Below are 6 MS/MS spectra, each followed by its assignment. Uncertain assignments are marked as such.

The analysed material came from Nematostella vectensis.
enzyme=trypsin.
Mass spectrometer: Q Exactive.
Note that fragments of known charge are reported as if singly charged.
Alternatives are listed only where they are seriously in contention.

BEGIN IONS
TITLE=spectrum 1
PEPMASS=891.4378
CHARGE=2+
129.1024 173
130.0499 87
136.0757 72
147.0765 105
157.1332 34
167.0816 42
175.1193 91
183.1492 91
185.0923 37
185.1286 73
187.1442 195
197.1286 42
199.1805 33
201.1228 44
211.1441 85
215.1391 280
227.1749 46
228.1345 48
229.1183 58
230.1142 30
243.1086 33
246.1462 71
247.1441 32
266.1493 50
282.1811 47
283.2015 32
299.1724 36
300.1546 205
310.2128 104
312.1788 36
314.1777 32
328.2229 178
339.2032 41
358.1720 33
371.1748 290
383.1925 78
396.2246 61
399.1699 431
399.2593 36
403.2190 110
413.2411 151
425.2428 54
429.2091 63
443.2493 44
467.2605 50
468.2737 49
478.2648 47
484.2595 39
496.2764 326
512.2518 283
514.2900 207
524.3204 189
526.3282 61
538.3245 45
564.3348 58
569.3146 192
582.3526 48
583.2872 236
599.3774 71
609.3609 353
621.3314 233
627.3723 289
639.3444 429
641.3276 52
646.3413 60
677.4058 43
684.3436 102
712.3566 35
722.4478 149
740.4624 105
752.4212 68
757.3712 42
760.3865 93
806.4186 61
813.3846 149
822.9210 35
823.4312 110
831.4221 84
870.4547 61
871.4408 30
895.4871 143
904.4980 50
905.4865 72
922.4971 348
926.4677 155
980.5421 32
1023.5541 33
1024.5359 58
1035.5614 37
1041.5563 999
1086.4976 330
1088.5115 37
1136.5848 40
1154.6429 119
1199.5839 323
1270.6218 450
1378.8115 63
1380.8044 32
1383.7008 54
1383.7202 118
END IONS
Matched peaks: 175.1193 [y_1], 312.1788 [y_2], 569.3146 [y_5], 684.3436 [y_6], 813.3846 [y_7], 926.4677 [y_8], 1086.4976 [y_9], 1199.5839 [y_10], 1270.6218 [y_11], 1383.7008 [y_12], 399.1699 [b_4], 512.2518 [b_5], 583.2872 [b_6], 371.1748 [a_4], 484.2595 [a_5]
Likeliest peptide: C[Pyro-carbamidomethyl]VGVIALC[Carbamidomethyl]LEDGSLHR
Estimated confidence: 0.70
Could also be: none of these (0.30)
Observed mass: 1780.861 Da

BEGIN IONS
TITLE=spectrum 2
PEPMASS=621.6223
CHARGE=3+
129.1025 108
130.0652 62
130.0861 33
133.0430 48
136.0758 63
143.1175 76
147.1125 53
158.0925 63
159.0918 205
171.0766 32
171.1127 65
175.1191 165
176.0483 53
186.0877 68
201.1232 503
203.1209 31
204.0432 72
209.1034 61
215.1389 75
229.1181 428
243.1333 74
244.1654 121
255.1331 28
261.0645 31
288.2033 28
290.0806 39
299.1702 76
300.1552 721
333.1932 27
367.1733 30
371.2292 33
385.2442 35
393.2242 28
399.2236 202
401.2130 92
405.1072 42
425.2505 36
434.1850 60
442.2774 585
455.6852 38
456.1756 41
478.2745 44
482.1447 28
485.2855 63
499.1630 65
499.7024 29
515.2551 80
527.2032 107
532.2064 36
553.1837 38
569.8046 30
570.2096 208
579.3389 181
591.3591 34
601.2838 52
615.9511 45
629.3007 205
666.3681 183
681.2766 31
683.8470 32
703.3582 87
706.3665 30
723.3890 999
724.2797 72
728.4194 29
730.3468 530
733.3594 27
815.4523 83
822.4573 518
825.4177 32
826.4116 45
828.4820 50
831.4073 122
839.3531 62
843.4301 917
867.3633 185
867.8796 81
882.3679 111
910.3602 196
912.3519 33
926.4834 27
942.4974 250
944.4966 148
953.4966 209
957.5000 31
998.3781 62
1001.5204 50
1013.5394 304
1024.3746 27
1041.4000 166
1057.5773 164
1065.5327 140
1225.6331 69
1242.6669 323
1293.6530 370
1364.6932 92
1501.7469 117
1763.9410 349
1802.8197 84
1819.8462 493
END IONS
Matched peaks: 175.1191 [y_1], 288.2033 [y_2], 442.2774 [y_4], 579.3389 [y_5], 666.3681 [y_6], 723.3890 [y_7], 822.4573 [y_8], 953.4966 [y_9], 1293.6530 [y_12], 1364.6932 [y_13], 1501.7469 [y_14], 204.0432 [b_1], 261.0645 [b_2], 570.2096 [b_5], 724.2797 [b_7], 910.3602 [b_8], 455.6852 [b_8++], 1041.4000 [b_9], 158.0925 [y_1-NH3], 425.2505 [y_4-NH3], 706.3665 [y_7-NH3], 176.0483 [a_1], 882.3679 [a_8], 615.9511 [parent-NH3+++], 367.1733 [int(GTHA)], 133.0430 [immonium C(cam)], 159.0918 [immonium W]
Likeliest peptide: [Carbamyl]-C[Carbamidomethyl]GTHAPGWMVGSHPGLR
Estimated confidence: 0.85
Could also be: none of these (0.15)
Chemical formula: C79H119N27O22S2 | Matched intensity: 35% | Observed mass: 1861.845 Da

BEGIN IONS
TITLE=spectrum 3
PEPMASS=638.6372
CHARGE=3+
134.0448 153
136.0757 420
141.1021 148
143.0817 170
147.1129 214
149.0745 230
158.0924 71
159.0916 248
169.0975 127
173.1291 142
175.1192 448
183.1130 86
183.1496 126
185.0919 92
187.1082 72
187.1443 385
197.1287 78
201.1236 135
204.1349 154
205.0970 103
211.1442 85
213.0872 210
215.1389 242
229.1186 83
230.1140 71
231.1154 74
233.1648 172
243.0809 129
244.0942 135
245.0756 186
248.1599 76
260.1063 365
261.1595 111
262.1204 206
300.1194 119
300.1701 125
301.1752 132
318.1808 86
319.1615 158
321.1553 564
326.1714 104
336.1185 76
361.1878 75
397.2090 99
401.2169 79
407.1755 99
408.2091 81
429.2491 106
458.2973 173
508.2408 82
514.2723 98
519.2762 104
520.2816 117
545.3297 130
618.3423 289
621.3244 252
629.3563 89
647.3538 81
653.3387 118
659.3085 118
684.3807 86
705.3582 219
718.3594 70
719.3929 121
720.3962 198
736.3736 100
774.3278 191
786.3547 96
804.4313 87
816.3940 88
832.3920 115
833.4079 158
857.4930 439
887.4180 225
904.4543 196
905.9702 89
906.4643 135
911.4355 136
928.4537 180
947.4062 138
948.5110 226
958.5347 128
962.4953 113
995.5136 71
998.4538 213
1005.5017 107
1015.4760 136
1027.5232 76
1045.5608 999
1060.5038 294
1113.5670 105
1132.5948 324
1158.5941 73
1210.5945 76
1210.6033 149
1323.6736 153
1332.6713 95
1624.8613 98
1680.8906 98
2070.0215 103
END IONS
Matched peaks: 147.1129 [y_1], 397.2090 [y_3], 659.3085 [y_5], 774.3278 [y_6], 887.4180 [y_7], 1015.4760 [y_8], 508.2408 [y_8++], 786.3547 [b_6], 998.4538 [y_8-NH3], 136.0757 [immonium Y], 159.0916 [immonium W]
Likeliest peptide: NDNKQWLQLDFDSYK
Estimated confidence: 0.85
Could also be: none of these (0.15)
Chemical formula: C86H124N22O28 | Matched intensity: 13% | From protein: Uncharacterized protein (NEMVEDRAFT_v1g247592, A7SV43) | Observed mass: 1912.890 Da

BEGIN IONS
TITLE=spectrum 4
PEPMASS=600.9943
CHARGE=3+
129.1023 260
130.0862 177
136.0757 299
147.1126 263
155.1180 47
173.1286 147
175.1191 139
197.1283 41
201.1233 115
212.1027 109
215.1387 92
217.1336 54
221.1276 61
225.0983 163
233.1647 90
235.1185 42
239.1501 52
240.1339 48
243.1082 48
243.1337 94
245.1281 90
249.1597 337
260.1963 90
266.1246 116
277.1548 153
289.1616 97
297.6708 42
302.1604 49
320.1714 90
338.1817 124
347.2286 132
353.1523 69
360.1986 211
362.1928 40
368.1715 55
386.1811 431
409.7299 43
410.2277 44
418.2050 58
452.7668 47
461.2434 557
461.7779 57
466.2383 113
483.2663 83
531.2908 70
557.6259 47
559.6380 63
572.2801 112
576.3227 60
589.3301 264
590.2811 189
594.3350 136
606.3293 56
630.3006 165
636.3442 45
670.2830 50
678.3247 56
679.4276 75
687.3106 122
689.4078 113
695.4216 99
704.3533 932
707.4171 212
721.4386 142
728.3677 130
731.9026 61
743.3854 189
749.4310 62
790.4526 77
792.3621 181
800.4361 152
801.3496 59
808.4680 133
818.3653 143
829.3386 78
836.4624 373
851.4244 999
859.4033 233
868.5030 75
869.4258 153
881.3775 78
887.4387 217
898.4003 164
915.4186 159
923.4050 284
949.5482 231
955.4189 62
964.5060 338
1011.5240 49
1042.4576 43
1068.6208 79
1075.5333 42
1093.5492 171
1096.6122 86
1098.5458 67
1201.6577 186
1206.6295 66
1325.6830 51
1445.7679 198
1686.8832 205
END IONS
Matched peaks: 147.1126 [y_1], 260.1963 [y_2], 347.2286 [y_3], 594.3350 [y_9++], 836.4624 [y_13++], 243.1337 [b_2], 129.1023 [y_1-H2O], 130.0862 [y_1-NH3], 215.1387 [a_2]
Likeliest peptide: EIELEK[Carbamidomethyl]ERLQESLK
Estimated confidence: 0.25
Could also be: EIELEKE[Carbamidomethyl]RLQESLK (0.05); EIELEKERLQE[Carbamidomethyl]SLK (0.05); none of these (0.65)
The fragments leave the site open.
Observed mass: 1799.961 Da

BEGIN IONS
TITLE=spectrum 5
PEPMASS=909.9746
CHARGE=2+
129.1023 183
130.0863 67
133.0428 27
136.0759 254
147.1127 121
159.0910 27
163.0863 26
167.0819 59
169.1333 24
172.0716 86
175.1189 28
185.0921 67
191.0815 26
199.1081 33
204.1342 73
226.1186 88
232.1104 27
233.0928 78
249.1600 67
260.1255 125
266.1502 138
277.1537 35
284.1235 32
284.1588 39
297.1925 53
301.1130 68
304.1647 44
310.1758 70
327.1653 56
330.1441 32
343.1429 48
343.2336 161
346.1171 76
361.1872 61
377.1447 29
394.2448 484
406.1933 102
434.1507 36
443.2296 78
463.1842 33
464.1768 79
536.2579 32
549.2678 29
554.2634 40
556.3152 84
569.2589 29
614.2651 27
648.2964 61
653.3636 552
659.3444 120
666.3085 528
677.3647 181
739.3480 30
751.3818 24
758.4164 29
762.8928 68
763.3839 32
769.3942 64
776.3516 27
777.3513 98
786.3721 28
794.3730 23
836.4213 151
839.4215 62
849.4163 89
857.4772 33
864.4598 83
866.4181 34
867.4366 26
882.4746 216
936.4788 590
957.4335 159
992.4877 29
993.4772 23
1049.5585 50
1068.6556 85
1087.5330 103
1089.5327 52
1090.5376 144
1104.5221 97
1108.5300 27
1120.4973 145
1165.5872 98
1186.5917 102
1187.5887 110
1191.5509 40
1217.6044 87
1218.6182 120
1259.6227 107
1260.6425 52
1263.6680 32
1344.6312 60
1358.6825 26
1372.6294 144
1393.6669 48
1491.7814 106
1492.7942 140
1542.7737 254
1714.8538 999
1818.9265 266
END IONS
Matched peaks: 260.1255 [y_3], 556.3152 [y_6], 653.3636 [y_7], 839.4215 [y_9], 936.4788 [y_10], 1049.5585 [y_11], 1491.7814 [y_15], 199.1081 [b_2], 327.1653 [b_3], 769.3942 [b_7], 882.4746 [b_8], 1165.5872 [b_11], 751.3818 [b_7-H2O], 864.4598 [b_8-H2O], 266.1502 [int(PPA)], 284.1235 [int(PGE)], 297.1925 [int(PAK)], 394.2448 [int(PPAK)], 443.2296 [int(PMTL)], 549.2678 [int(PGEPPA)], 1492.7942 [y_15 isotope]
Likeliest peptide: TPQPMTLIPGEPPAKPSG with an M+1 precursor
Estimated confidence: 0.85
Could also be: none of these (0.15)
Chemical formula: C81H132N20O25S | Matched intensity: 30% | From protein: EF-hand domain-containing protein (NEMVEDRAFT_v1g184535, A7S1I1) | Observed mass: 1817.935 Da (M+1 peak)

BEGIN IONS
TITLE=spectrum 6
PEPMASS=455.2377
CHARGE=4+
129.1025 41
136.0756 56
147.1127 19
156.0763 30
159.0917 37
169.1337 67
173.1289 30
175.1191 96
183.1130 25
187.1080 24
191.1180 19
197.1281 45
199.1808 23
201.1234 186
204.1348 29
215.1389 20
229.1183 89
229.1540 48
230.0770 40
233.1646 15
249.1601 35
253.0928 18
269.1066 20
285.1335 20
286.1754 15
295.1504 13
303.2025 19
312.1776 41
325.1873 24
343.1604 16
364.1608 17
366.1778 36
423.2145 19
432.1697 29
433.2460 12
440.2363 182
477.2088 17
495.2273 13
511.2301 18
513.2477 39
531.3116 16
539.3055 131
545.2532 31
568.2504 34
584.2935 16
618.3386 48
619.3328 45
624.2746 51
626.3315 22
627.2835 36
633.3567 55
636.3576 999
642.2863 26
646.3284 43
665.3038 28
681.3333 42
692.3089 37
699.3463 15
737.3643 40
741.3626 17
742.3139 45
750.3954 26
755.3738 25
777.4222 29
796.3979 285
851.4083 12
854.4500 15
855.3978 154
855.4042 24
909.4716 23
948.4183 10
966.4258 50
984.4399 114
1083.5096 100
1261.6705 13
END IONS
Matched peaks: 175.1191 [y_1], 312.1776 [y_2], 440.2363 [y_3], 539.3055 [y_4], 636.3576 [y_5], 229.1183 [b_2], 741.3626 [b_6], 1083.5096 [b_9], 295.1504 [y_2-NH3], 423.2145 [y_3-NH3], 619.3328 [y_5-NH3], 201.1234 [a_2], 909.4716 [parent++], 169.1337 [int(VP-CO)], 197.1281 [int(VP)], 230.0770 [int(ND)], 253.0928 [int(DH)], 285.1335 [int(HF)], 325.1873 [int(PVQ)], 343.1604 [int(LND)], 366.1778 [int(LDH)], 513.2477 [int(LDHF)]
Likeliest peptide: VELDHFLNDVPVQHR
Estimated confidence: 0.99
Could also be: none close
Chemical formula: C81H124N24O24 | Matched intensity: 53% | From protein: Gelsolin-like domain-containing protein (NEMVEDRAFT_v1g98476, A7RZ88) | Observed mass: 1816.922 Da